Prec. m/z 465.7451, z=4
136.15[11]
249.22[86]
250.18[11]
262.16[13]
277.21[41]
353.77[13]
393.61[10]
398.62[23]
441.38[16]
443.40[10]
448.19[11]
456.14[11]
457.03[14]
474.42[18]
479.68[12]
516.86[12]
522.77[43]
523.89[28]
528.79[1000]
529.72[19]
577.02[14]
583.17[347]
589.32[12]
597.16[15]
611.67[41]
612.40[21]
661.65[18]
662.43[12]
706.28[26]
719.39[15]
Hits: {"LYFDKFVLKPSMEDK": "confident"}
Molecular formula: C88H134N18O24S
Calculated monoisotopic mass: 1858.9539 Da
Precursor mass error: -1.4 ppm
Matched intensity: 78%
Bond coverage: 3 of 14
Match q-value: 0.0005
Neutral mass: 1858.951 Da
Residues whose order the peaks leave open: F3-K9, P10-K15
Assignments: 249.22 a2, 277.21 b2, 528.79 y13+++, 583.17 y14+++, 706.28 y6

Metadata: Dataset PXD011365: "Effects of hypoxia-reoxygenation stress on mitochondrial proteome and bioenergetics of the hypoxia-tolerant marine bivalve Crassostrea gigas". The sample analysed here came from Magallana gigas. The sample: material: gill mitochondria; extract: phosphoprotein-enriched mitochondrial proteins. Protease: trypsin. Low-resolution MS/MS; allow 0.5 m/z on fragment masses.